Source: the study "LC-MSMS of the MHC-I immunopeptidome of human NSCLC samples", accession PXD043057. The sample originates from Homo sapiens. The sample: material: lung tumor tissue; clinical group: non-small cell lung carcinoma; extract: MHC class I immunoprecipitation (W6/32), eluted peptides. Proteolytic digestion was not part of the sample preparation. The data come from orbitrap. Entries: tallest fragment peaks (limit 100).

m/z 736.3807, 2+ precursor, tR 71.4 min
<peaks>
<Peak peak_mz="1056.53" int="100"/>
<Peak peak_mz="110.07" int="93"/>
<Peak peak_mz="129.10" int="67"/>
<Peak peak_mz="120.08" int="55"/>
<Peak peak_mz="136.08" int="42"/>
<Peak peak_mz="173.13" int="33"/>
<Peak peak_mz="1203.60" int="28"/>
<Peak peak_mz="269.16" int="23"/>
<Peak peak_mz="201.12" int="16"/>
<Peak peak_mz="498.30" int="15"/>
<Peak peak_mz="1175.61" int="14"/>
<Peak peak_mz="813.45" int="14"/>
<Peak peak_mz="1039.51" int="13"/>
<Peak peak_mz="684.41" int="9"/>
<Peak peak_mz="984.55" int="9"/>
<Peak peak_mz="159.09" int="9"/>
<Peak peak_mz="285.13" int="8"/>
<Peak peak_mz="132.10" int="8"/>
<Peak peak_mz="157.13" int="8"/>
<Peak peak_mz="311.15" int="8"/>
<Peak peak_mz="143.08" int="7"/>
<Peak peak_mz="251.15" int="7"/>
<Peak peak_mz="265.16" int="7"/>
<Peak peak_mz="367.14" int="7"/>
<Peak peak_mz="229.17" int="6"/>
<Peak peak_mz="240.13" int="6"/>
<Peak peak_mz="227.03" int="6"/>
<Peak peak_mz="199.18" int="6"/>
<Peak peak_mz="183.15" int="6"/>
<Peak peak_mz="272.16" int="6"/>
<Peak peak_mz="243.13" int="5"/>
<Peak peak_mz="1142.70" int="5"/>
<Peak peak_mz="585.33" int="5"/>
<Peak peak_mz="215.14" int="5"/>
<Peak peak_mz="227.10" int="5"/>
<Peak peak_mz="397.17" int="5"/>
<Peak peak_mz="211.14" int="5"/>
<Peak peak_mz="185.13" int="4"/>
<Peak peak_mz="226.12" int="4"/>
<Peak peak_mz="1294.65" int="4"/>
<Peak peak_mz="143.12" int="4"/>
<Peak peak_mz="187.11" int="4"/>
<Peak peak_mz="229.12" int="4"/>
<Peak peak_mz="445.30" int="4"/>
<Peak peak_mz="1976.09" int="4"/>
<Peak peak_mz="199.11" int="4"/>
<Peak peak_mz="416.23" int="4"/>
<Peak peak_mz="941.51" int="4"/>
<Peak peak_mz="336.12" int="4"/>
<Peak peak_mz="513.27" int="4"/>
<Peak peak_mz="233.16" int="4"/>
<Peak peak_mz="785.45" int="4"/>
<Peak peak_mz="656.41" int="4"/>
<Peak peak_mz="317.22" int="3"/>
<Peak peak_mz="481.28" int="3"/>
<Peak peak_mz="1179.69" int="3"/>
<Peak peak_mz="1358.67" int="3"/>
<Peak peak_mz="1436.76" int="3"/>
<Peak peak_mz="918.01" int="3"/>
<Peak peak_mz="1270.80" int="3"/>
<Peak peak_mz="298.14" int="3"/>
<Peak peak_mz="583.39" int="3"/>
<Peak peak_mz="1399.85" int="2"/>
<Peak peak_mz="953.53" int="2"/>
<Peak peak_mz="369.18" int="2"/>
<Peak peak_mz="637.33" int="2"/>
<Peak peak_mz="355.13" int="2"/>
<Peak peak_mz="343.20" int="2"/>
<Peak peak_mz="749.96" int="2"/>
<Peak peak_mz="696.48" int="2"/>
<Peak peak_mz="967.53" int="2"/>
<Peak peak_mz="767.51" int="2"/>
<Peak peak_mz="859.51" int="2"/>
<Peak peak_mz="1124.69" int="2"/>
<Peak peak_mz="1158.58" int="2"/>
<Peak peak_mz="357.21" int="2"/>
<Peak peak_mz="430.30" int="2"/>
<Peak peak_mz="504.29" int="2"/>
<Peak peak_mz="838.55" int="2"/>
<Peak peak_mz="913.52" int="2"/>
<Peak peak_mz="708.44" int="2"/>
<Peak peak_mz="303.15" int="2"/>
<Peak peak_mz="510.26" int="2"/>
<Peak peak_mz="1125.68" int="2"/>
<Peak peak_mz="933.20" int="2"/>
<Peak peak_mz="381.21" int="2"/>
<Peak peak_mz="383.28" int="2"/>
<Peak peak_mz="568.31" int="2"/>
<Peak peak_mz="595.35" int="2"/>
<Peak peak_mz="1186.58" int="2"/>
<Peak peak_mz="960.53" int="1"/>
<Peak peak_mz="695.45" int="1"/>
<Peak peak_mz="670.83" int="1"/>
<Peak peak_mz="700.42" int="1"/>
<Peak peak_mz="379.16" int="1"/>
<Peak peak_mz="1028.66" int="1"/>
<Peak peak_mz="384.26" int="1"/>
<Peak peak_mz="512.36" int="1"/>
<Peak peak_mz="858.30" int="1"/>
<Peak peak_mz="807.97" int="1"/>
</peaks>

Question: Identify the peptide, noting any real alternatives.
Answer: RLLDSVEQDFHL (confidence 0.99)

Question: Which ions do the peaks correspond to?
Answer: 1056.53 [b9]; 110.07 [immonium H]; 120.08 [immonium F]; 1203.60 [b10]; 269.16 [y2]; 201.12 [internal LD-CO]; 498.30 [b4]; 1175.61 [a10]; 813.45 [b7]; 1039.51 [b9-NH3]; 684.41 [b6]; 285.13 [internal FH]; 132.10 [y1]; 251.15 [y2-H2O]; 585.33 [b5]; 187.11 [internal SV]; 229.12 [internal LD]; 416.23 [y3]; 941.51 [b8]; 785.45 [a7]; 656.41 [a6]; 481.28 [b4-NH3]; 913.52 [a8]; 383.28 [b3]; 568.31 [b5-NH3]; 1186.58 [b10-NH3]; 670.83 [b11^2]

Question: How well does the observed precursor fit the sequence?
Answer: We calculate m/z 736.3806, so the error is +0.1 ppm.

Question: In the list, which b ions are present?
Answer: b3, b4, b5, b6, b7, b8, b9, b10 and b11.